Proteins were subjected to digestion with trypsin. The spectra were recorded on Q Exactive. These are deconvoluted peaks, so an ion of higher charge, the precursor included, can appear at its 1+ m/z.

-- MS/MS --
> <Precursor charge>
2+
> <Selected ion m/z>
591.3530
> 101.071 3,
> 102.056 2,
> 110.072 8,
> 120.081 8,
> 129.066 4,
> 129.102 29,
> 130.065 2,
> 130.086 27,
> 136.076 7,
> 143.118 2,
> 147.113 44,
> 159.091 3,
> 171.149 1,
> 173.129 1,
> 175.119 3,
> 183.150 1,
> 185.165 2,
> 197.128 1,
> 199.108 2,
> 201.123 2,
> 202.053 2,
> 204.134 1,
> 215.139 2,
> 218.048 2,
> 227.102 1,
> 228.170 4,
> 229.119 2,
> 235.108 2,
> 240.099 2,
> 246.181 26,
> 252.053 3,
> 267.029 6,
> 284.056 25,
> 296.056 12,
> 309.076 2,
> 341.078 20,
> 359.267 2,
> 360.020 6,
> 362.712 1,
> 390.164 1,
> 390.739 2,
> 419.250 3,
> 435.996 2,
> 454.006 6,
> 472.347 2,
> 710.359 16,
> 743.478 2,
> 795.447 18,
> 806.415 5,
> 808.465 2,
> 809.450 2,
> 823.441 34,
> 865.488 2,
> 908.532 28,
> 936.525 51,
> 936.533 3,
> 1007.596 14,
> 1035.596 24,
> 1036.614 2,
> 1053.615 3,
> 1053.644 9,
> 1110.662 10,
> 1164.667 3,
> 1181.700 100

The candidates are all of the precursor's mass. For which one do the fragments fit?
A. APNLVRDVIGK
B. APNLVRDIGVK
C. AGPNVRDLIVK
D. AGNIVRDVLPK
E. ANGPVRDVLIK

Option C. A count of matched b and y ions gives 5 for A, 5 for B, 12 for C, 5 for D and 6 for E.

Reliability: high, 99%
Peak annotations:
147.113  y1
246.181  y2
359.267  y3
472.347  y4
743.478  y6
1053.644  y9
1110.662  y10
129.066  b2
710.359  b7
823.441  b8
936.525  b9
1035.596  b10
129.102  y1-H2O
130.086  y1-NH3
228.170  y2-H2O
1036.614  y9-NH3
806.415  b8-NH3
101.071  a2
795.447  a8
908.532  a9
1007.596  a10
1181.700  precursor
201.123  int DL-CO
229.119  int DL